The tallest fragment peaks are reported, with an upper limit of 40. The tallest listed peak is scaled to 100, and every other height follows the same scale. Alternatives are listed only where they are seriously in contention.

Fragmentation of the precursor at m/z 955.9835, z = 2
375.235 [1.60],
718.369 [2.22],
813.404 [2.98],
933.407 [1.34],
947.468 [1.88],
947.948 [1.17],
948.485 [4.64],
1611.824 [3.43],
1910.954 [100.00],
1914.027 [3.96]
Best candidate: LADLREDHKDLDDSIR, 90%
PTMs: none
Formula: C79H131N25O30
Monoisotopic mass: 1909.9494 Da
Precursor error: +1.6 ppm
Matched intensity: 91%
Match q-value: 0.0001
Protein's organism: Caulobacter vibrioides
Measured neutral mass: 1909.952 Da
Residues the ladder does not order: L1-D3, L4-D7, H8-D10, L11-D13, S14-R16
Fragment assignments: 375.235 y3, 718.369 y6, 813.404 b7, 947.468 p-NH3²⁺, 1611.824 y13, 1910.954 p

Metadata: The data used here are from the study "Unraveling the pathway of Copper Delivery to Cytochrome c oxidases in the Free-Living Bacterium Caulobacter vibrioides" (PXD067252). This sample is of Caulobacter vibrioides NA1000 origin. Experimental condition: strain: NA1000; material: whole cells. The proteins were cleaved with trypsin. The data come from timsTOF Pro.